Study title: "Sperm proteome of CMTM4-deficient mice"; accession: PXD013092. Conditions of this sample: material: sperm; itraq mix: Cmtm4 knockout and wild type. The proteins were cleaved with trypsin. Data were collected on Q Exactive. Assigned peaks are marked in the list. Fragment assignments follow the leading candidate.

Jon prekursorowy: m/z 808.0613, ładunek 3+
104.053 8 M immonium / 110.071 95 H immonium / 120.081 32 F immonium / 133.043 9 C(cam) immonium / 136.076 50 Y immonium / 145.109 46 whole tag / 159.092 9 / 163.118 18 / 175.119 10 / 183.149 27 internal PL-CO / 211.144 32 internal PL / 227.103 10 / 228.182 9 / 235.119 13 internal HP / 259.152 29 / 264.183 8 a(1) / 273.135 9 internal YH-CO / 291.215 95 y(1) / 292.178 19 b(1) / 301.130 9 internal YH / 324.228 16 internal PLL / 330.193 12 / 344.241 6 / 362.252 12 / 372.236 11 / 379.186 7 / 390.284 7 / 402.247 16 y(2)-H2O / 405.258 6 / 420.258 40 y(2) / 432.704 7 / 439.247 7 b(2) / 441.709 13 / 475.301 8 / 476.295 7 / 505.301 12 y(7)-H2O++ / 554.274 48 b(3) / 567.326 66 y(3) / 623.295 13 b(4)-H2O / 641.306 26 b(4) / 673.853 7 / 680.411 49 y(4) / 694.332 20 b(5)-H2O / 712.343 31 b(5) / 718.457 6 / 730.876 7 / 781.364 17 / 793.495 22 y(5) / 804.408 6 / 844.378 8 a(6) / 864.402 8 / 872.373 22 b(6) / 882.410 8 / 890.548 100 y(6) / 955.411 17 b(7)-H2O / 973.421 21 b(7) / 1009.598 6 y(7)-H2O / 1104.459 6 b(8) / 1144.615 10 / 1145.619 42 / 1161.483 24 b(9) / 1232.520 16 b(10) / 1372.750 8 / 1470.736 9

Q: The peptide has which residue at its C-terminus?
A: K = lysine.

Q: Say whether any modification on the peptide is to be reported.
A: Yes. To report: an iTRAQ 4-plex tag on the N-terminus, carbamidomethylation on C6 and an iTRAQ 4-plex tag on K18.

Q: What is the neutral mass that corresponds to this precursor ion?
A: 2421.162 Da, from (m/z − 1.00728) × 3.

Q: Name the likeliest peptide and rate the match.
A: [iTRAQ4plex]-FFDSAC[Carbamidomethyl]TMGAYHPLLFEK[iTRAQ4plex]
Match probability: 99%

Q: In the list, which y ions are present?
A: y1, y2, y3, y4, y5 and y6.

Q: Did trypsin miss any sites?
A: No, none.

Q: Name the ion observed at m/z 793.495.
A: mz=793.495; ion=y(5); description=the last 5 residues (LLFEK), charge 1+

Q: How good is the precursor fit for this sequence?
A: The calculated value is m/z 808.0653, and the resulting error is -5.0 ppm.